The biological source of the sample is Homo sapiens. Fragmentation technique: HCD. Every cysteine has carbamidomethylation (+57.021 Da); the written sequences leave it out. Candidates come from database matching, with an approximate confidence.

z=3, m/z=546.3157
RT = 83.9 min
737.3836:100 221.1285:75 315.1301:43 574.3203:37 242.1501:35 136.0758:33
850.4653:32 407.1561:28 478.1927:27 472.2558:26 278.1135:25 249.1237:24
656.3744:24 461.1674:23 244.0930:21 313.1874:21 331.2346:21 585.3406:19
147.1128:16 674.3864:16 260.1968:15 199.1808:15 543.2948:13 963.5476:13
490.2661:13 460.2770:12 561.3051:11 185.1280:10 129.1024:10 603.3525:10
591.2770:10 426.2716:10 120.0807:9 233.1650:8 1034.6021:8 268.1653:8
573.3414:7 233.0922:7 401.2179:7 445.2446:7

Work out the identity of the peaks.
120.08 F immonium; 129.10 y1-18; 136.08 Y immonium; 147.11 y1; 185.13 internal-AL; 221.13 a2; 242.15 internal-LGA; 244.09 internal-NE; 249.12 b2; 260.20 y2; 278.11 internal-YN; 313.19 internal-GALA; 315.13 internal-NEA; 331.23 y3; 401.22 b4-18; 407.16 internal-YNE; 460.28 y4; 472.26 b5-18; 478.19 internal-YNEA; 490.27 b5; 574.32 y5; 585.34 b6-18; 603.35 b6; 656.37 b7-18; 674.39 b7; 737.38 y6; 850.47 y7; 963.55 y8

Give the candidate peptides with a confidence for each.
TFLGALALIYNEALK
Match confidence: confident, 99%
Other candidates: -

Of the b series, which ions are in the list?
b2, b5, b6 and b7.

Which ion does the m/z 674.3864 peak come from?
The annotation at m/z 674.3864 is b7, which stands for the first 7 residues (TFLGALA), charge 1+.

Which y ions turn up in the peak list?
y1, y2, y3, y4, y5, y6, y7 and y8.

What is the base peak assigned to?
The m/z 737.3836 peak is y6, meaning the last 6 residues (YNEALK), charge 1+.